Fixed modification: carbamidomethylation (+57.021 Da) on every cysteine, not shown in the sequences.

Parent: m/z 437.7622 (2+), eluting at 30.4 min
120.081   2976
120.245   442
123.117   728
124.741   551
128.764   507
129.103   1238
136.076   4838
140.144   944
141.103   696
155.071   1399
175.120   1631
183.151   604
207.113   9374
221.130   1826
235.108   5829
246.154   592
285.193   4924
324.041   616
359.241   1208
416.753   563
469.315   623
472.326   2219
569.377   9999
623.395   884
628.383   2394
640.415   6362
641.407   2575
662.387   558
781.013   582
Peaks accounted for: Imm-Y 136.076; y(1) 175.120; a(2) 207.113; b(2) 235.108; y(2) 246.154; y(5)++ 285.193; y(3) 359.241; y(4) 472.326; y(5) 569.377; y(6)-NH3 623.395; y(6) 640.415
Sequences that fit:
1) AYAPLLAR [very high, 99%]
Mass error: +3.0 ppm; Intensity explained: 71%; Order not fixed by the main ion series: A1-Y2

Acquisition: Peptides were generated by digestion with trypsin. Spectra from LTQ Orbitrap Elite, fragmentation method HCD.